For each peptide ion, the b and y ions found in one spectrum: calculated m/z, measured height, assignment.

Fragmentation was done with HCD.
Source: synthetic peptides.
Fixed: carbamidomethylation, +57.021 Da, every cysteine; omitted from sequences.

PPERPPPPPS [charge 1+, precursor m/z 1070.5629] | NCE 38
mz=195.113; ab=310; ion=b2
mz=203.103; ab=180; ion=y2
mz=300.155; ab=660; ion=y3
mz=324.155; ab=120; ion=b3
mz=397.208; ab=1000; ion=y4
mz=480.257; ab=780; ion=b4
mz=494.261; ab=680; ion=y5
mz=577.309; ab=110; ion=b5
mz=591.314; ab=550; ion=y6
mz=747.415; ab=110; ion=y7
mz=876.457; ab=30; ion=y8
mz=965.520; ab=40; ion=b9
mz=973.510; ab=50; ion=y9

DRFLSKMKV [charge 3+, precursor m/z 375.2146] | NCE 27
mz=118.086; ab=274; ion=y1
mz=246.181; ab=196; ion=y2
mz=253.162; ab=59; ion=y4++
mz=272.135; ab=314; ion=b2
mz=296.678; ab=98; ion=y5++
mz=310.164; ab=20; ion=b5++
mz=374.211; ab=20; ion=b6++
mz=377.222; ab=235; ion=y3
mz=419.204; ab=1000; ion=b3
mz=426.754; ab=39; ion=y7++
mz=439.731; ab=98; ion=b7++
mz=503.779; ab=471; ion=b8++
mz=505.317; ab=216; ion=y4
mz=532.288; ab=451; ion=b4
mz=592.349; ab=353; ion=y5
mz=619.320; ab=255; ion=b5
mz=705.433; ab=20; ion=y6
mz=747.415; ab=235; ion=b6
mz=878.455; ab=177; ion=b7

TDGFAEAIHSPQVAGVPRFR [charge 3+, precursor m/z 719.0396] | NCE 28
mz=175.119; ab=70; ion=y1
mz=217.082; ab=120; ion=b2
mz=274.103; ab=240; ion=b3
mz=421.172; ab=90; ion=b4
mz=492.209; ab=70; ion=b5
mz=563.828; ab=270; ion=y10++
mz=575.341; ab=60; ion=y4
mz=607.344; ab=430; ion=y11++
mz=621.251; ab=60; ion=b6
mz=675.873; ab=1000; ion=y12++
mz=692.289; ab=100; ion=b7
mz=731.431; ab=30; ion=y6
mz=732.415; ab=570; ion=y13++
mz=767.934; ab=730; ion=y14++
mz=805.373; ab=30; ion=b8
mz=832.455; ab=590; ion=y15++
mz=867.974; ab=840; ion=y16++
mz=941.508; ab=120; ion=y17++
mz=970.018; ab=330; ion=y18++
mz=1027.532; ab=70; ion=y19++
mz=1029.464; ab=30; ion=b10

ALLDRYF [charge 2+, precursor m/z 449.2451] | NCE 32
mz=166.086; ab=20; ion=y1
mz=185.128; ab=160; ion=b2
mz=329.150; ab=20; ion=y2
mz=485.251; ab=130; ion=y3
mz=569.341; ab=20; ion=b5
mz=600.278; ab=350; ion=y4
mz=713.362; ab=1000; ion=y5
mz=826.446; ab=70; ion=y6

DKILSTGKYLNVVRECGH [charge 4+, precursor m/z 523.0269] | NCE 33
mz=156.077; ab=1000; ion=y1
mz=187.068; ab=29; ion=y3++
mz=213.098; ab=74; ion=y2
mz=244.129; ab=368; ion=b2
mz=286.141; ab=29; ion=y7+++
mz=357.213; ab=250; ion=b3
mz=373.129; ab=29; ion=y3
mz=379.174; ab=29; ion=y6++
mz=416.205; ab=15; ion=y10+++
mz=428.708; ab=44; ion=y7++
mz=458.903; ab=74; ion=y11+++
mz=470.297; ab=74; ion=b4
mz=477.910; ab=88; ion=y12+++
mz=485.730; ab=250; ion=y8++
mz=502.171; ab=15; ion=y4
mz=503.782; ab=29; ion=b9++
mz=511.593; ab=191; ion=y13+++
mz=540.603; ab=471; ion=y14+++
mz=542.272; ab=294; ion=y9++
mz=557.329; ab=29; ion=b5
mz=578.298; ab=721; ion=y15+++
mz=615.993; ab=515; ion=y16+++
mz=623.803; ab=427; ion=y10++
mz=658.273; ab=59; ion=y5
mz=687.851; ab=74; ion=y11++
mz=715.398; ab=29; ion=b7
mz=716.362; ab=162; ion=y12++
mz=757.341; ab=74; ion=y6
mz=766.886; ab=88; ion=y13++
mz=810.402; ab=338; ion=y14++
mz=843.493; ab=15; ion=b8
mz=856.409; ab=29; ion=y7
mz=866.944; ab=59; ion=y15++
mz=970.452; ab=74; ion=y8
mz=1083.536; ab=29; ion=y9

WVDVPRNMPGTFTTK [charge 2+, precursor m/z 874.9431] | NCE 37
mz=147.113; ab=910; ion=y1
mz=248.160; ab=930; ion=y2
mz=286.155; ab=450; ion=b2
mz=349.208; ab=770; ion=y3
mz=401.182; ab=1000; ion=b3
mz=496.277; ab=280; ion=y4
mz=500.250; ab=100; ion=b4
mz=625.322; ab=110; ion=y11++
mz=674.856; ab=310; ion=y12++
mz=751.398; ab=660; ion=y7
mz=867.447; ab=290; ion=b7
mz=998.488; ab=540; ion=b8
mz=1152.562; ab=320; ion=b10
mz=1249.636; ab=790; ion=y11
mz=1253.609; ab=330; ion=b11
mz=1348.704; ab=100; ion=y12
mz=1463.731; ab=360; ion=y13

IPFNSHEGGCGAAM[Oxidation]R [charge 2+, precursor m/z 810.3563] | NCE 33
mz=175.119; ab=183; ion=y1
mz=211.144; ab=195; ion=b2
mz=322.154; ab=61; ion=y2
mz=358.213; ab=85; ion=b3
mz=393.191; ab=61; ion=y3
mz=472.255; ab=85; ion=b4
mz=521.250; ab=73; ion=y5
mz=531.216; ab=98; ion=y10++
mz=559.287; ab=49; ion=b5
mz=574.732; ab=85; ion=y11++
mz=631.754; ab=195; ion=y12++
mz=696.346; ab=110; ion=b6
mz=705.288; ab=232; ion=y13++
mz=738.302; ab=98; ion=y7
mz=753.814; ab=1000; ion=y14++
mz=795.324; ab=329; ion=y8
mz=825.389; ab=146; ion=b7
mz=924.366; ab=244; ion=y9
mz=1061.425; ab=232; ion=y10
mz=1148.457; ab=98; ion=y11
mz=1262.500; ab=85; ion=y12
mz=1409.568; ab=134; ion=y13